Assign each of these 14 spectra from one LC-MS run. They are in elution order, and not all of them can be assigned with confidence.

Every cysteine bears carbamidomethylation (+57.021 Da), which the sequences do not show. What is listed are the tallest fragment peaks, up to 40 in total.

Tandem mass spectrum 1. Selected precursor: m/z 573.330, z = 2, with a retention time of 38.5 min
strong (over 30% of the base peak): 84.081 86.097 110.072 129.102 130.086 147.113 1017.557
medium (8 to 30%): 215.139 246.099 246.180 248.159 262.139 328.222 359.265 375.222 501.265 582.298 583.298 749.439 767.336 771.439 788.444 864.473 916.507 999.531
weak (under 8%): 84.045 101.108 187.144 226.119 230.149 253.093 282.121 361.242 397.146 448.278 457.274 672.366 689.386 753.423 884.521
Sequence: KTQVQSVIDK
Match confidence: 99%
Chemical formula: C49H88N14O17
Share of listed intensity explained: 64%
Peaks accounted for: 84.045 imm. Q-NH3, 84.081 imm. K-NH3, 86.097 imm. L/I, 101.108 a1, 129.102 y1-H2O, 130.086 y1-NH3, 147.113 y1, 230.149 b2, 262.139 y2, 375.222 y3, 457.274 b4, 672.366 b6, 689.386 y6, 753.423 b7-H2O, 771.439 b7, 788.444 y7, 884.521 b8, 916.507 y8, 999.531 b9, 1017.557 y9

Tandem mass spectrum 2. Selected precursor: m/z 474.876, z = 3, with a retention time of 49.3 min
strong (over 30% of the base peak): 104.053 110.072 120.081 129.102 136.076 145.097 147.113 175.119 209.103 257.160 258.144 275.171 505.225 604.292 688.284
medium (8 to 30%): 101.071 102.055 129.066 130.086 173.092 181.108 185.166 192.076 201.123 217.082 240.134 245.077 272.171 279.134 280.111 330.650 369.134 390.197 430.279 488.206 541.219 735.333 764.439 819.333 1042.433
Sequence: TAAHCFMVDDQK
Match confidence: 99%
Chemical formula: C59H91N17O20S2
Share of listed intensity explained: 73%
Peaks accounted for: 101.071 imm. Q, 104.053 imm. M, 110.072 imm. H, 120.081 imm. F, 129.102 y1-H2O, 130.086 y1-NH3, 145.097 a2, 147.113 y1, 173.092 b2, 181.108 int. AH-CO, 209.103 int. AH, 257.160 y2-H2O, 258.144 y2-NH3, 275.171 y2, 369.134 int. AHC, 390.197 y3, 505.225 y4, 541.219 b5, 604.292 y5, 688.284 b6, 735.333 y6, 819.333 b7, 1042.433 y8

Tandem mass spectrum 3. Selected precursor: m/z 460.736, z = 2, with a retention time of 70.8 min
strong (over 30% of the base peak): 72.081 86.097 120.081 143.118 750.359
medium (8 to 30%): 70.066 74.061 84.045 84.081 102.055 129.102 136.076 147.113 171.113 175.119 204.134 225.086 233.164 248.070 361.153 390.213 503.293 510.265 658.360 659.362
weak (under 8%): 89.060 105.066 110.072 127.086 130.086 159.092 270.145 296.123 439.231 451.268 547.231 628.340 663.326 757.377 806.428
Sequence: AVSCLWGK
Match confidence: 99%
Chemical formula: C41H65N11O11S
Share of listed intensity explained: 65%
Peaks accounted for: 72.081 imm. V, 84.081 imm. K-NH3, 86.097 imm. L/I, 129.102 y1-H2O, 130.086 y1-NH3, 143.118 a2, 147.113 y1, 159.092 imm. W, 171.113 b2, 204.134 y2, 248.070 int. SC, 361.153 int. SCL, 390.213 y3, 503.293 y4, 547.231 int. SCLW, 663.326 y5, 750.359 y6

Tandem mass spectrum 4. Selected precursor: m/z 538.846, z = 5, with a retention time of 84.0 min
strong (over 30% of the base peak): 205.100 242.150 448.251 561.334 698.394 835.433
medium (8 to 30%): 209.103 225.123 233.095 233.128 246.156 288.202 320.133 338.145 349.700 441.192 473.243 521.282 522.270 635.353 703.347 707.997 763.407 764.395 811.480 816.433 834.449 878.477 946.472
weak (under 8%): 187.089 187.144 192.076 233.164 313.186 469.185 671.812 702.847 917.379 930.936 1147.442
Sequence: TMEAHPYSTMHNSN(deam)NYLHLSVSR
Match confidence: 35%
Competing matches: TMEAHPYSTMHN(deam)SNNYLHLSVSR [30%]; TMEAHPYSTMHNSNN(deam)YLHLSVSR [25%]
These differ only in where the modification sits.
Peaks accounted for (best match): 205.100 a2, 209.103 int. AH, 233.095 b2, 320.133 int. EAH-H2O, 338.145 int. EAH, 349.700 y6 2+, 448.251 y4, 469.185 int. MEAH, 561.334 y5, 698.394 y6, 702.847 y12 2+, 703.347 y12 2+ 13C, 811.480 y7, 917.379 b8, 930.936 y16 2+

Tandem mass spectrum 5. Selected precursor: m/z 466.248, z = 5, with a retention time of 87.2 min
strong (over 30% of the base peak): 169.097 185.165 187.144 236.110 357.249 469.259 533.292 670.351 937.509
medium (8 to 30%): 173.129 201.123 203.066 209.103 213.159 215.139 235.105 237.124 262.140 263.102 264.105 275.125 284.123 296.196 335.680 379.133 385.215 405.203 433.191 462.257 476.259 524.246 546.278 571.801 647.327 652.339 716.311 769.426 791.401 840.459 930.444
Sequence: LVTLASHHPADFTPAVHASLDK
Match confidence: 90%
Chemical formula: C105H163N29O31
Share of listed intensity explained: 74%
Peaks accounted for: 169.097 int. PA, 173.129 int. VT-CO, 185.165 a2, 187.144 int. TL-CO, 201.123 int. VT, 209.103 int. HA, 213.159 b2, 215.139 int. TL, 262.140 y2, 263.102 int. DF, 275.125 int. HH, 284.123 int. PAD, 296.196 b3-H2O, 335.680 y6 2+, 385.215 y7 2+, 433.191 int. ASHH, 462.257 y4, 469.259 y9 2+, 476.259 int. PAVHA, 533.292 y5, 571.801 b11 2+, 652.339 y6-H2O, 670.351 y6, 769.426 y7, 840.459 y8, 937.509 y9

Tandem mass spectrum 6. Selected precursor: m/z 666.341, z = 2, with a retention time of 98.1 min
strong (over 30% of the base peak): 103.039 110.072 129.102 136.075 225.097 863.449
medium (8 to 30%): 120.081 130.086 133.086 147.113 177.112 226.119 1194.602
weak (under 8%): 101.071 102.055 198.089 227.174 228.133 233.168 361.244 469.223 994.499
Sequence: HSLMP(ox)M(ox)LETLK
Match confidence: 65%
Competing matches: HSLM(ox)PM(ox)LETLK [5%]; something else [30%]
These differ only in where the modification sits.
Peaks accounted for (best match): 102.055 imm. E, 110.072 imm. H, 129.102 y1-H2O, 130.086 y1-NH3, 147.113 y1, 225.097 b2, 361.244 y3, 469.223 b4, 863.449 y7, 994.499 y8, 1194.602 y10

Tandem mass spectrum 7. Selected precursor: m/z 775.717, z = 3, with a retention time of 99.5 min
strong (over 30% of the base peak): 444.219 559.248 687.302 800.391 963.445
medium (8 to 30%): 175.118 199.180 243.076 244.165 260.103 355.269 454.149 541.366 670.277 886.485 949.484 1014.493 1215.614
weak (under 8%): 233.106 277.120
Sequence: KLISVDTEQSNFYLQN(deam)GPDR
Match confidence: 99%
Chemical formula: C101H157N27O36
Share of listed intensity explained: 79%
Peaks accounted for: 175.118 y1, 355.269 b3, 444.219 y4, 541.366 b5, 559.248 y5, 670.277 y6-NH3, 687.302 y6, 800.391 y7, 886.485 b8, 963.445 y8, 1215.614 b11

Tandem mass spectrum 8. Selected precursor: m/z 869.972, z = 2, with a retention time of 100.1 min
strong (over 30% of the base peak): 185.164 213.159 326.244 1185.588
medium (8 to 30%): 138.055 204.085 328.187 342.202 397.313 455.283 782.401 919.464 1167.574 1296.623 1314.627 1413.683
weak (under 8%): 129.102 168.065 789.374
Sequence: VLIVEPEGIKQEHTF
Match confidence: 90%
Chemical formula: C80H127N19O24
Share of listed intensity explained: 79%
Peaks accounted for: 185.164 a2, 213.159 b2, 326.244 b3, 342.202 int. IVE, 455.283 int. LIVE, 789.374 y6, 1167.574 y10-H2O, 1185.588 y10, 1296.623 y11-H2O, 1314.627 y11, 1413.683 y12

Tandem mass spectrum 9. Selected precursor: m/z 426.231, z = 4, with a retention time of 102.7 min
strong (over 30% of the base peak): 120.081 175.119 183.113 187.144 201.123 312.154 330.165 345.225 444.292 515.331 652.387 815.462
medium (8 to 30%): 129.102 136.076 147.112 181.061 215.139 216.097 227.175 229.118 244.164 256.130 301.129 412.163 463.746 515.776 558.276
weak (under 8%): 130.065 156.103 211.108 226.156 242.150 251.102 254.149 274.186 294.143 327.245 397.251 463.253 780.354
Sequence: EVTLDLSQYHAVAVR as its M+1 isotope
Match confidence: 99%
Chemical formula: C75H121N21O24
Share of listed intensity explained: 74%
Peaks accounted for: 136.076 imm. Y, 175.119 y1, 187.144 int. TL-CO, 201.123 a2, 211.108 b2-H2O, 215.139 int. TL, 216.097 int. SQ, 229.118 b2, 242.150 int. AVA, 274.186 y2, 301.129 int. YH, 312.154 b3-H2O, 330.165 b3, 345.225 y3, 444.292 y4, 463.746 y8-NH3 2+, 515.331 y5, 515.776 y9 2+, 558.276 b5, 652.387 y6, 815.462 y7

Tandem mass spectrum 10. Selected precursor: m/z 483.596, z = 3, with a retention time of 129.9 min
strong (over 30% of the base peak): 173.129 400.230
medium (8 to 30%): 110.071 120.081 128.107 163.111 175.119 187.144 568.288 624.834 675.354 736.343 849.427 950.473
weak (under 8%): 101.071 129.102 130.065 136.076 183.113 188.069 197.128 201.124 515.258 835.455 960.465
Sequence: VTIGLLSLDDPQR with a sodium ion in place of a proton (+21.982 Da); the site is not settled
Match confidence: 90%
Peaks accounted for: 101.071 imm. Q, 173.129 a2, 175.119 y1, 183.113 b2-H2O, 201.124 b2, 400.230 y3, 515.258 y4, 568.288 y10 2+, 624.834 y11 2+, 675.354 y12 2+

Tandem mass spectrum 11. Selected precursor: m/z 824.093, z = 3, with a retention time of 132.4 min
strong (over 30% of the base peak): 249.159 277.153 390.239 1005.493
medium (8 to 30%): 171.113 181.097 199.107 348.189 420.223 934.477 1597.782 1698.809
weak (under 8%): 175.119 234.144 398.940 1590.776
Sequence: IYLAPTLTASNYLDRTEQWSK
Match confidence: 90%
Chemical formula: C112H172N28O35
Share of listed intensity explained: 95%
Peaks accounted for: 171.113 int. PT-CO, 181.097 int. PT-H2O, 199.107 int. PT, 234.144 y2, 249.159 a2, 277.153 b2, 348.189 int. YLA, 390.239 b3, 420.223 y3, 934.477 y7, 1005.493 y17 2+, 1597.782 y13, 1698.809 y14

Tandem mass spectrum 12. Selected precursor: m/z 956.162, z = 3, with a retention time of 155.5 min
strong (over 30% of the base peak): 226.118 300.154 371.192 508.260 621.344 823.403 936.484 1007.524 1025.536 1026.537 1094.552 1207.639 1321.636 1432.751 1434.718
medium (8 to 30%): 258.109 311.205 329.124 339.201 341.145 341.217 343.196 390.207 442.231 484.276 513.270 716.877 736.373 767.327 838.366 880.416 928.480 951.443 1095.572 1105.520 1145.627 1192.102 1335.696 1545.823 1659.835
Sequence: IADALASAAGHLDDLPGALSALSDLHAH(ox)K
Match confidence: 35%
Competing matches: IADALASAAGHLDDLPGALSALSDLH(ox)AHK [35%]; something else [30%]
These differ only in where the modification sits.
Peaks accounted for (best match): 226.118 int. PGA, 258.109 int. ADA, 300.154 b3, 339.201 int. LPGA, 343.196 a4, 371.192 b4, 484.276 b5, 508.260 y4, 621.344 y5, 716.877 y14 2+, 736.373 y6, 823.403 y7, 936.484 y8, 1007.524 y9, 1094.552 y10, 1192.102 y24 2+, 1207.639 y11, 1321.636 b14, 1335.696 y13, 1432.751 y14, 1434.718 b15, 1545.823 y15, 1659.835 b18

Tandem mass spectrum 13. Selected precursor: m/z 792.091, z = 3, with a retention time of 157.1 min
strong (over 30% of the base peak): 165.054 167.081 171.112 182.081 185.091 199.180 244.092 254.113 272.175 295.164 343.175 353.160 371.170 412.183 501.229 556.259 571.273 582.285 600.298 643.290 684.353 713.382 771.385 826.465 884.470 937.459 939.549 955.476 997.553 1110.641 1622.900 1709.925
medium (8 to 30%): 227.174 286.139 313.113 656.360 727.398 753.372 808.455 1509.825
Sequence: AVDQSVLLLKPESELSPSWIY
Match confidence: 99%
Chemical formula: C110H172N24O34
Share of listed intensity explained: 50%
Peaks accounted for: 171.112 b2, 182.081 y1, 286.139 b3, 295.164 y2, 353.160 int. PSW-H2O, 371.170 int. PSW, 501.229 b5, 556.259 int. PESEL, 582.285 b6-H2O, 600.298 b6, 643.290 int. PESELS, 713.382 b7, 808.455 b8-H2O, 826.465 b8, 939.549 b9, 1509.825 b14, 1622.900 b15, 1709.925 b16

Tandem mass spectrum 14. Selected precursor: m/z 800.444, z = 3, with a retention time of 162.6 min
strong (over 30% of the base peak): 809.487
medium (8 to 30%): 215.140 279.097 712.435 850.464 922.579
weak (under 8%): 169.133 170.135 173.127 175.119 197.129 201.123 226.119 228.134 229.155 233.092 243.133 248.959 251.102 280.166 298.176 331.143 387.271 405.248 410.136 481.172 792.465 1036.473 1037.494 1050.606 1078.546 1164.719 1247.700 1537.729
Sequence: YDMAQVLLETANKLPPIDLVR
Match confidence: 90%
Chemical formula: C108H179N27O32S
Share of listed intensity explained: 71%
Peaks accounted for: 175.119 y1, 215.140 int. LE-CO, 228.134 int. QV, 243.133 int. LE, 251.102 a2, 279.097 b2, 331.143 int. MAQ, 387.271 y3, 405.248 y7 2+, 410.136 b3, 481.172 b4, 712.435 y6, 792.465 y7-NH3, 809.487 y7, 922.579 y8, 1164.719 y10

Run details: Enzyme used for proteolysis: trypsin. Mass spectrometer: Q Exactive Plus.